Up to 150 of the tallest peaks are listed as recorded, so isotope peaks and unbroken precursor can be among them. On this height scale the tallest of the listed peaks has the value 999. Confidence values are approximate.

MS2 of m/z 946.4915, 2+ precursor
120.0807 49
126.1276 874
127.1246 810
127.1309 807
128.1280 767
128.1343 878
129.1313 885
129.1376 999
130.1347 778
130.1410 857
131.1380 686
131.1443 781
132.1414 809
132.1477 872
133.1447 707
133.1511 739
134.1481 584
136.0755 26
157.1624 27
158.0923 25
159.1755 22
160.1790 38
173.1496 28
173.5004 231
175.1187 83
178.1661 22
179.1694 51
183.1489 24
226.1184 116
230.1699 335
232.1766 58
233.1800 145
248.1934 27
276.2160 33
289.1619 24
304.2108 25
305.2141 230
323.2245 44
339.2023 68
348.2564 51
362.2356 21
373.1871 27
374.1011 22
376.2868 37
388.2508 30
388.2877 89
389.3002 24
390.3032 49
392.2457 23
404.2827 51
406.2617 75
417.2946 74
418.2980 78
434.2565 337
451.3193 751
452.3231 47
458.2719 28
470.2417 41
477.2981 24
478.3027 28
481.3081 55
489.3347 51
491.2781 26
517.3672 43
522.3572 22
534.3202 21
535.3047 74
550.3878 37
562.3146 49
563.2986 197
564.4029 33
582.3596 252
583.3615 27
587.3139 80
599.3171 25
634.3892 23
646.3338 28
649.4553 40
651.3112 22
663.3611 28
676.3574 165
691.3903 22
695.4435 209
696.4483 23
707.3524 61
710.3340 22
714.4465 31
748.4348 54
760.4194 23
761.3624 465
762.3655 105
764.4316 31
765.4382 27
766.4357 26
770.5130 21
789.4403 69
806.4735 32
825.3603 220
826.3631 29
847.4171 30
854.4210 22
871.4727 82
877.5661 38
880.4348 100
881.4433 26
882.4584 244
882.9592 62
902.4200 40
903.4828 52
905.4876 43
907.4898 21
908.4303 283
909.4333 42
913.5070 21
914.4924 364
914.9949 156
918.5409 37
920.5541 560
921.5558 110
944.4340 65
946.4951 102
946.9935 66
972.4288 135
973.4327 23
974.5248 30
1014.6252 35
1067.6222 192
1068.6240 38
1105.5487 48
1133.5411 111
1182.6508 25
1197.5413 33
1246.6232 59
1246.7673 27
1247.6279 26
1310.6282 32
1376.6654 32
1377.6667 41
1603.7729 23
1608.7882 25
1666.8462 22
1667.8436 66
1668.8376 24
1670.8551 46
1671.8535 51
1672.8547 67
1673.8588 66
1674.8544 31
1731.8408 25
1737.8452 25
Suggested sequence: (tmtpro)-EEM(ox)DFPQLMK(tmtpro)
Confidence: almost certain, 99%
Modifications: a TMTpro tag on the N-terminus, oxidation on M3 and a TMTpro tag on K10
Elemental formula: C71[13C]14H136N14[15N]4O25S2
Calculated monoisotopic mass: 1890.9717 Da
Intensity explained: 80%
Bonds covered: 8 of 9
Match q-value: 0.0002
Order taken from the database: P6-Q7
Identified fragments: imm(F) 120.0807, reporter 126.1276, reporter 127.1246, reporter 127.1309, reporter 128.1280, reporter 128.1343, reporter 129.1313, reporter 129.1376, reporter 130.1347, reporter 130.1410, reporter 131.1380, reporter 131.1443, reporter 132.1414, reporter 132.1477, reporter 133.1447, reporter 133.1511, reporter 134.1481, tag ion 305.2141, int(PQL) 339.2023, int(FPQ) 373.1871, a1 406.2617, b1 434.2565, y1 451.3193, y1 13C 452.3231, int(PQLM) 470.2417, y6++ 534.3202, a2 535.3047, b2 563.2986, y2 582.3596, y2 13C 583.3615, b3-CH4SO 646.3338, y3 695.4435, y3 13C 696.4483, b3 710.3340, b4-CH4SO 761.3624, b4-CH4SO 13C 762.3655, y4-NH3 806.4735, b4 825.3603, b4 13C 826.3631, b5-CH4SO 908.4303, b5-CH4SO 13C 909.4333, prec-CH4SO++ 914.4924, prec-CH4SO++ 13C 914.9949, y5 920.5541, y5 13C 921.5558, a5 944.4340, prec++ 946.4951, prec++ 13C 946.9935, b5 972.4288, b5 13C 973.4327, y6 1067.6222, y6 13C 1068.6240, b7-CH4SO 1133.5411, y7 1182.6508, b7 1197.5413, b8-CH4SO 1246.6232, b8-CH4SO 13C 1247.6279, b8 1310.6282, b9-CH4SO 1377.6667

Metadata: The sample was taken from Rattus norvegicus. Recorded for this sample: material: whole brain. The digestion used trypsin. Acquisition: HCD on Orbitrap Fusion.